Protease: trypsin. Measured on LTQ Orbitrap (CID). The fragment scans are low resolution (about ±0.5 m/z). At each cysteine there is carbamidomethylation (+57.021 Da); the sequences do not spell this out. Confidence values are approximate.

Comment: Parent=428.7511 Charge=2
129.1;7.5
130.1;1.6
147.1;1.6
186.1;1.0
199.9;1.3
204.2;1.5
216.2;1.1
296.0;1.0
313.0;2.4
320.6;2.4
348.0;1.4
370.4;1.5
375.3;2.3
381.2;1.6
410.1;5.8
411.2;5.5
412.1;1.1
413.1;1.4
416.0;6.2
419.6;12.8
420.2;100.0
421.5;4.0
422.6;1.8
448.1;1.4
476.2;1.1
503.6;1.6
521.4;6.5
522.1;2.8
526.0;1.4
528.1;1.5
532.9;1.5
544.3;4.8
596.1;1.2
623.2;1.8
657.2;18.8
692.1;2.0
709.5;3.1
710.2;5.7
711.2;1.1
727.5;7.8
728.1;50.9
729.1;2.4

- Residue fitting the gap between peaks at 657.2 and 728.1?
  The gap comes to 70.9. The residue that fits is alanine (A), residue mass 71.0.

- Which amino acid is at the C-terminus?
  Lysine [K].

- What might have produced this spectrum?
  KALYFSK (prob. 99%)

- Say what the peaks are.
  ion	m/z
b3	313.0
p-H2O^2+	419.6
y4	544.3
y5	657.2
y6	728.1
y6 M+1	729.1

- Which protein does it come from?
  6-phosphogluconate dehydrogenase, decarboxylating (C8U37_10721, A0A2T5ILF1), residues 326 to 332.

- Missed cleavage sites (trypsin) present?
  No cut occurred after K1, so the count is 1.

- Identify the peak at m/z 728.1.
  The signal at m/z 728.1 is annotated y6: the last 6 residues (ALYFSK), charge 1+.